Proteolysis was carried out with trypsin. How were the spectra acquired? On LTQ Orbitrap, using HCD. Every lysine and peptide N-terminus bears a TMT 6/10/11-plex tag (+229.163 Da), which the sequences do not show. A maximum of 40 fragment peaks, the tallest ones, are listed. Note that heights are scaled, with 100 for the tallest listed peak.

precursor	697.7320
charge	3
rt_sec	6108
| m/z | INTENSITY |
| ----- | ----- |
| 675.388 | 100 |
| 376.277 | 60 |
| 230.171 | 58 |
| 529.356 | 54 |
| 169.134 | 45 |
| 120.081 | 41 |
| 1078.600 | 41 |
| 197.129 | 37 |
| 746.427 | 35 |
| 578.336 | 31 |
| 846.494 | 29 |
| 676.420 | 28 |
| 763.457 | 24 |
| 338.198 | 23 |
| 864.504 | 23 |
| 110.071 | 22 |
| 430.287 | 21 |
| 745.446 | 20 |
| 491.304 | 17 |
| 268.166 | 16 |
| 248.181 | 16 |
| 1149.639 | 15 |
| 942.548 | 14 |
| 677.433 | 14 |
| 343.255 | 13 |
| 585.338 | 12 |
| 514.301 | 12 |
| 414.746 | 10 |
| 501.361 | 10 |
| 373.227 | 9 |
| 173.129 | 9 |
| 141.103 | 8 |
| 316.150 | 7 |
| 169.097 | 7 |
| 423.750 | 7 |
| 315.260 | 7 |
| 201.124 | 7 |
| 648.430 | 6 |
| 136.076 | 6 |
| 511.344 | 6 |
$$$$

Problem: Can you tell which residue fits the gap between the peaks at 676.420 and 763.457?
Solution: The two peaks differ by 87.037; this matches serine (S), residue mass 87.032.

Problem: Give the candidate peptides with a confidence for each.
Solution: LSVFSTVDAPVAPSDK
Match probability: 0.99

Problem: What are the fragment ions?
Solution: 376.277 y1, 491.304 y2, 578.336 y3, 675.388 y4, 338.198 y4(2+), 746.427 y5, 942.548 y7, 343.255 b1, 430.287 b2, 529.356 b3, 676.420 b4, 763.457 b5, 864.504 b6, 1078.600 b8, 1149.639 b9, 511.344 b3-H2O, 745.446 b5-H2O, 846.494 b6-H2O, 315.260 a1, 501.361 a3, 648.430 a4, 141.103 internal-AP-CO, 169.097 internal-AP, 169.134 internal-PV-CO, 173.129 internal-TV-CO, 197.129 internal-PV, 201.124 internal-TV, 268.166 internal-APV, 316.150 internal-TVD, 120.081 F immonium, 230.171 tag ion

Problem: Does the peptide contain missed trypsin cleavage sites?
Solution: No.

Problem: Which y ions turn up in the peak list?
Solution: y1, y2, y3, y4, y5 and y7.

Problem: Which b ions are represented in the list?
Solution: b1, b2, b3, b4, b5, b6, b8 and b9.